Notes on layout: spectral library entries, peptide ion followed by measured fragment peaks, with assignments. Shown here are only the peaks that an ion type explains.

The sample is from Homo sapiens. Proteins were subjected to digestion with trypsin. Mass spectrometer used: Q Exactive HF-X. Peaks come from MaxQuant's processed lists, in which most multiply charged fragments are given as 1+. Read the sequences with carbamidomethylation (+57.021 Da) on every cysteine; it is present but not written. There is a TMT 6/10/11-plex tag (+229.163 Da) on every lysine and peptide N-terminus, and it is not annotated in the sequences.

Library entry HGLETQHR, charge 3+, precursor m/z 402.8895
101.071 20 Imm-Q
110.072 86 Imm-H
158.093 23 y1-NH3+
175.120 100 y1+
184.119 30 b1++
230.171 70 cleaved tag
312.179 12 y2+
424.252 49 b2+
509.342 43 a3+
541.287 25 y4+
Probability correct: 0.98

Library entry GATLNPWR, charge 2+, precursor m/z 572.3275
112.087 4 Imm-R-NH3
158.092 9 y1-NH3+
175.119 44 y1+
230.170 75 cleaved tag
287.191 7 b1+
344.172 8 y2-NH3+
358.229 10 b2+
441.224 21 y3-NH3+
458.251 10 y3+
459.276 21 b3+
555.268 8 y4-NH3+
686.404 50 b5+
1143.647 100 parent+
Probability correct: 0.95